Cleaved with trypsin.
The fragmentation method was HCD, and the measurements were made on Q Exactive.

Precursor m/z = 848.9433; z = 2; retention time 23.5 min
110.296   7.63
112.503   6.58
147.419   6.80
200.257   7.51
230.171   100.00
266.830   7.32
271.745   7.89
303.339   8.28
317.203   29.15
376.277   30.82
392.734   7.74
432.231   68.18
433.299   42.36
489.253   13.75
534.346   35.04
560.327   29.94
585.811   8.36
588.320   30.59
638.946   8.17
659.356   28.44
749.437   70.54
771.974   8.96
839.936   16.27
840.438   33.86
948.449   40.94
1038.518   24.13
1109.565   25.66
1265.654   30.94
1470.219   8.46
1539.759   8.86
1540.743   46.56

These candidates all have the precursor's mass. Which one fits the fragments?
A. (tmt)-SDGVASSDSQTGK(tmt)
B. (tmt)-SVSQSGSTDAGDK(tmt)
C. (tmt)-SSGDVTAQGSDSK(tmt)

The answer is A, (tmt)-SDGVASSDSQTGK(tmt).

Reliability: near certain
Peak assignments:
230.171	whole tag
749.437	y5
432.231	b2
433.299	y2
948.449	b8
534.346	y3
840.438	parent-NH3^2
1265.654	y11
376.277	y1
588.320	b4
560.327	a4
317.203	b1
659.356	b5
1109.565	y9
1038.518	y8
839.936	parent-H2O^2
489.253	b3